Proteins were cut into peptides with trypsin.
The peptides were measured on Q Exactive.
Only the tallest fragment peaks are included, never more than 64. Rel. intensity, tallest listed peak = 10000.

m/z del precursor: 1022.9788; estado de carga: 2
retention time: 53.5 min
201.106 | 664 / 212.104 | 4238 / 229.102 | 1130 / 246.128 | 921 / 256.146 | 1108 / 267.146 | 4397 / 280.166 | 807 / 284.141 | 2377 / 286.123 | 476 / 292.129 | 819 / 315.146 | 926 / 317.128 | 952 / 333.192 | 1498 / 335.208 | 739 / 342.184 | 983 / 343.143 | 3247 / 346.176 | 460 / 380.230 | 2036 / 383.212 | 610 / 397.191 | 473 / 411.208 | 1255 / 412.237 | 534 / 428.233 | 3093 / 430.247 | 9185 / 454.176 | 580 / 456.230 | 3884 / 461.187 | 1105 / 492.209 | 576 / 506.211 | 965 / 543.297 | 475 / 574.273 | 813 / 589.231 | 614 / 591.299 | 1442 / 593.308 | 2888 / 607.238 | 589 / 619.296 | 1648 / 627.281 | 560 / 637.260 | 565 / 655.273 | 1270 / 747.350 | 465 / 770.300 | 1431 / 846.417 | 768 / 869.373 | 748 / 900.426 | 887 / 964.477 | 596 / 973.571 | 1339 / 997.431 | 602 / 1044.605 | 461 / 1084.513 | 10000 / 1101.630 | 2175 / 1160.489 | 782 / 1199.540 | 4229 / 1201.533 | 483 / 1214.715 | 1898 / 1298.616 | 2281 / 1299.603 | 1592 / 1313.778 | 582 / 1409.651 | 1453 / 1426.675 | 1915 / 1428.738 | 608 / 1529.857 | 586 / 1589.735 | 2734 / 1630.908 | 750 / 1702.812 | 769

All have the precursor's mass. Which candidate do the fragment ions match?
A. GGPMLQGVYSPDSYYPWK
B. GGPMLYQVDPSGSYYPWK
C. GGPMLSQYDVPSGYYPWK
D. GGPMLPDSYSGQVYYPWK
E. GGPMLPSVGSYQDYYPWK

GGPMLYQVDPSGSYYPWK, listed as B.

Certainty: confident
Ion assignments: 1084.513 (y9) | 430.247 (y3) | 212.104 (b3) | 1199.540 (y10) | 456.230 (b5) | 343.143 (b4) | 428.233 (a5) | 593.308 (y4) | 1589.735 (y13) | 284.141 (internal PW) | 1298.616 (y11) | 1426.675 (y12) | 619.296 (b6) | 333.192 (y2) | 1409.651 (y12-NH3) | 591.299 (a6) | 655.273 (internal PSGSYY) | 229.102 (internal PM) | 256.146 (internal PW-CO) | 342.184 (internal PML) | 900.426 (y7) | 292.129 (internal YQ) | 1702.812 (y14) | 846.417 (b8) | 201.106 (internal PM-CO) | 492.209 (internal PSGSY) | 412.237 (y3-H2O) | 286.123 (internal GPM) | 747.350 (b7)